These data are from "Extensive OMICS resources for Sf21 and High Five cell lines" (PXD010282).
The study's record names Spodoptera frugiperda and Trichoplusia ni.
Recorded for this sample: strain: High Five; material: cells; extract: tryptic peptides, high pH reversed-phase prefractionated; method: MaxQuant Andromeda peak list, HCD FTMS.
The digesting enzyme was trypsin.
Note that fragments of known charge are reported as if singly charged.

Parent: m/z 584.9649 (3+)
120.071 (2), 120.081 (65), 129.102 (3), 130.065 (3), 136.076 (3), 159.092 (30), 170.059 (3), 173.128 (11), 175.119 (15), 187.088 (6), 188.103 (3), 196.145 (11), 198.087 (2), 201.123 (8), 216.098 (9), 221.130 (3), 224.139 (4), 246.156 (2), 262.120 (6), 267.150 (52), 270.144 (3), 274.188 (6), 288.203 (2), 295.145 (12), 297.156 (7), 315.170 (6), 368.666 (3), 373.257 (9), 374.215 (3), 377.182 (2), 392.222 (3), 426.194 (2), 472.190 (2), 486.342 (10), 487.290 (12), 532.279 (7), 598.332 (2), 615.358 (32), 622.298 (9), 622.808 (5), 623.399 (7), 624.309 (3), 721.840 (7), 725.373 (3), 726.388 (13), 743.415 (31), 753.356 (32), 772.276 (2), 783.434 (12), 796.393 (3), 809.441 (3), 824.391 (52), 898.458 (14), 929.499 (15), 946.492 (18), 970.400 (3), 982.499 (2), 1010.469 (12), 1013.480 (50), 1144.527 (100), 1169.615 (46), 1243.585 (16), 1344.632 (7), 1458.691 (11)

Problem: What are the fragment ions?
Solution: 175.119 y1, 246.156 y2, 374.215 y3, 615.358 y5, 743.415 y6, 929.499 y7, 624.309 b5, 753.356 b6, 377.182 b6(2+), 824.391 b7, 1010.469 b8, 598.332 y5-NH3, 726.388 y6-NH3, 368.666 b6-NH3(2+), 796.393 a7, 159.092 imm(W)

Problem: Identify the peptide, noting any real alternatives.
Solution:
1. (pyro)-QREINEAWQQLQAR - confident, 99%

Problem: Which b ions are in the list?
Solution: b5, b6, b7 and b8.

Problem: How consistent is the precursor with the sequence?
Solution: Calculated m/z 584.9641 implies an error of +1.4 ppm.

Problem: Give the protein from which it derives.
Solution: Spectrin alpha chain isoform X1 (LOC118262349, A0A9R0DVP7, Spodoptera frugiperda), residues 1262 to 1275; number of other genes with the same peptide: 1.

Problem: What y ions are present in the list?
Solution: y1, y2, y3, y5, y6 and y7.